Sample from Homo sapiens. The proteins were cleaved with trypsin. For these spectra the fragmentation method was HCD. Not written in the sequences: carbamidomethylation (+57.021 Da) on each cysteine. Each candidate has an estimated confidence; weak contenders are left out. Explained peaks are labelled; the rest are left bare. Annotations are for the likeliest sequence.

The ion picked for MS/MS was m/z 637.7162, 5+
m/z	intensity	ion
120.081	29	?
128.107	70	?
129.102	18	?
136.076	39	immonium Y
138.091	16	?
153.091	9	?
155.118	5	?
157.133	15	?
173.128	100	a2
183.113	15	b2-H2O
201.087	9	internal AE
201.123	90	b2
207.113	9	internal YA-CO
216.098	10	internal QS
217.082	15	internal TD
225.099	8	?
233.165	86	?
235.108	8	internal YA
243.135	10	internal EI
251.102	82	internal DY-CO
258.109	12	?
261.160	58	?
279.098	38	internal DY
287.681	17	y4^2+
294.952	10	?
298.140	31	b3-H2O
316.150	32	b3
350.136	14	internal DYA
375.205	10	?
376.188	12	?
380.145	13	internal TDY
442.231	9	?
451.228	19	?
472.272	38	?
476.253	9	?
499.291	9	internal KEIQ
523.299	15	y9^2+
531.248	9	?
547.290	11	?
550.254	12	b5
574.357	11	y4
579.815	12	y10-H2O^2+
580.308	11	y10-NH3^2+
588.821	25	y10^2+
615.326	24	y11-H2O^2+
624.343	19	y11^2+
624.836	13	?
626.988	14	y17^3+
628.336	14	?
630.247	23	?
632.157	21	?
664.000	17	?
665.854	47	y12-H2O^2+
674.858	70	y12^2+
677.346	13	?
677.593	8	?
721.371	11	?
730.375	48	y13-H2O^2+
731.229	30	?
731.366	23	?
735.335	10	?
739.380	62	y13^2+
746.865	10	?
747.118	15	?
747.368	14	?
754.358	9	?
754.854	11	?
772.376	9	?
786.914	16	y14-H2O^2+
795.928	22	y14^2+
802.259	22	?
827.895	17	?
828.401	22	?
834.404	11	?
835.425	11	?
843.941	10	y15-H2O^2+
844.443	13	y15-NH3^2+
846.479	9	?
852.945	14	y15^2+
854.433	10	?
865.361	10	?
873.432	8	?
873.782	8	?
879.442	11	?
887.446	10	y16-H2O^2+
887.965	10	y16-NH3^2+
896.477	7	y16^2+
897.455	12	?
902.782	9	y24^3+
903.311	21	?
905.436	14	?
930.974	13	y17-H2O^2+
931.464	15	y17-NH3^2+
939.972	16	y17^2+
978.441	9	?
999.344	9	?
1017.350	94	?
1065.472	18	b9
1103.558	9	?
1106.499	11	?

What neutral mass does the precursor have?
A neutral mass of 3183.545 Da follows from (m/z − 1.00728) × 5.

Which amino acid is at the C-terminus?
Arginine [R].

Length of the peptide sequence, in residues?
28 residues long.

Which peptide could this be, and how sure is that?
1. VTDYAEEKEIQSSNLETAMSVIGDRRSR [confident]

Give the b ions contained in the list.
b2, b3, b5 and b9.

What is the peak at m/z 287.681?
The peak at m/z 287.681 is assigned to y4^2+, which represents the last 4 residues (RRSR), charge 2+.

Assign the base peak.
m/z 173.128 is labelled a2, which refers to the first 2 residues (VT), charge 1+, minus CO.

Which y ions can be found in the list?
y4, y9, y10, y11, y12, y13, y14, y15, y16, y17 and y24.